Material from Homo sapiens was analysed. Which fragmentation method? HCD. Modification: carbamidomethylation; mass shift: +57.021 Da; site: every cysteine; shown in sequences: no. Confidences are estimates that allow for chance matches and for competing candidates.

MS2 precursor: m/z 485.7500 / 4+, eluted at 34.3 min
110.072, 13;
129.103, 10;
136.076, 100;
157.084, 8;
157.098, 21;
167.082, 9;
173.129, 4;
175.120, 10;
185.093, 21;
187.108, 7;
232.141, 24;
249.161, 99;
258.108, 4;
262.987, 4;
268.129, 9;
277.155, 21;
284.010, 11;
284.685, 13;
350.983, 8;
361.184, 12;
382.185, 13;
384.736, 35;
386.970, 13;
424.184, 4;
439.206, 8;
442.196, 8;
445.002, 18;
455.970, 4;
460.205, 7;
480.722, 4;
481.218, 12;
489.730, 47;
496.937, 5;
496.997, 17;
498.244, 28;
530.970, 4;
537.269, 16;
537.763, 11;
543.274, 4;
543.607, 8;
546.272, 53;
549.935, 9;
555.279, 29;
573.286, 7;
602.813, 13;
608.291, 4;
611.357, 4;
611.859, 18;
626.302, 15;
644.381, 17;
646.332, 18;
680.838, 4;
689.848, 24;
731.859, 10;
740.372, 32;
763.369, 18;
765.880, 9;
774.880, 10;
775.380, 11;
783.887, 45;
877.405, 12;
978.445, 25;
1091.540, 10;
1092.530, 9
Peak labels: y1 at 175.12, y2 at 232.14, y3 at 361.18, y4 at 498.24, y5 at 626.30, y6 at 763.37, y6^2 at 382.19, y7 at 877.41, y7^2 at 439.21, y8 at 978.45, y8^2 at 489.73, y9 at 1091.54, y9^2 at 546.27, y10^2 at 602.81, y11^2 at 646.33, y12^2 at 689.85, y13^2 at 740.37, y14^2 at 783.89, y15^3 at 555.28, b2 at 277.16, y4-NH3 at 481.22, y5-H2O at 608.29, y8-H2O^2 at 480.72, y9-H2O^2 at 537.27, y9-NH3^2 at 537.76, y12-H2O^2 at 680.84, y13-NH3^2 at 731.86, y14-H2O^2 at 774.88, y14-NH3^2 at 775.38, a2 at 249.16, PS-CO internal at 157.10, PS-H2O internal at 167.08, PS internal at 185.09, PSTSS internal at 460.21, PSTSSL internal at 573.29, imm H at 110.07, imm Y at 136.08
Shortlist:
1) LYPSTSSLLTNHQHEGR	very high, 99%
Precursor error: +8.3 ppm
Intensity explained: 76%
Bond coverage: 15 of 16
Species: Homo sapiens
Observed mass: 1938.971 Da
Residues the ladder does not order: L1-Y2